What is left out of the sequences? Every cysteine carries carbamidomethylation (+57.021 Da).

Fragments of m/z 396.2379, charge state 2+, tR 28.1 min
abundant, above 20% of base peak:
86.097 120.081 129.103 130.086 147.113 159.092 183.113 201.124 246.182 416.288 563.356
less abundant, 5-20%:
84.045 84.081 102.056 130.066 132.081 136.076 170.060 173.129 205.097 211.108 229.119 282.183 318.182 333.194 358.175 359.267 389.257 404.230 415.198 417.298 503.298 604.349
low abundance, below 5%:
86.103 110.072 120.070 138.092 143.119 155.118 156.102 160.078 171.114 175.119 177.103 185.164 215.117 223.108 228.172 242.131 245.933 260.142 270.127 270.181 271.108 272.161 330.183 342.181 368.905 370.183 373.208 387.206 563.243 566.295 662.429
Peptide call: EVFGLVK
Match confidence: 99%
Runners-up: none
PTMs: none; Error: +3.0 ppm; Explained intensity: 62%; Precursor neutral mass: 790.461 Da
Peaks accounted for: imm. F = 120.081, y4 = 416.288, y1 = 147.113, y5 = 563.356, a2 = 201.124, imm. L/I = 86.097, y2 = 246.182, y1-18 = 129.103, y1-17 = 130.086, internal FGL = 318.182, imm. K-17 = 84.081, y5^2+ = 282.183, a1 = 102.056, b4-18 = 415.198, internal FG = 205.097, b2-18 = 211.108, b3-18 = 358.175, y3 = 359.267, imm. E-18 = 84.045, b2 = 229.119, internal GL = 171.114, y2-18 = 228.172, internal GLV = 270.181, y6 = 662.429, internal FG-28 = 177.103, internal GL-28 = 143.119

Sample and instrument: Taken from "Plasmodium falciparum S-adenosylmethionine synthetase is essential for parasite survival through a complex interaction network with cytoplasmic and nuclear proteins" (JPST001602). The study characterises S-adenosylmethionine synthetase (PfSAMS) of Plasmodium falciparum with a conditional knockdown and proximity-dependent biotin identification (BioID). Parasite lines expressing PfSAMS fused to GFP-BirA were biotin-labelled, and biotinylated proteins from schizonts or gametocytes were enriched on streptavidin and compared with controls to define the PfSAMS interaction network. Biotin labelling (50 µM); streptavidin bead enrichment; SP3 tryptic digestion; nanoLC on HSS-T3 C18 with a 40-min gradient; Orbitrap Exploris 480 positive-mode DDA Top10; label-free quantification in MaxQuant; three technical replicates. Conditions of this sample: organism: Plasmodium falciparum; strain: NF54; extract: streptavidin pull-down of biotinylated proteins; method: nanoLC-MS/MS Orbitrap Exploris 480 DDA positive mode. The protein sample was treated with trypsin for digestion. MS2 fragmentation method: HCD.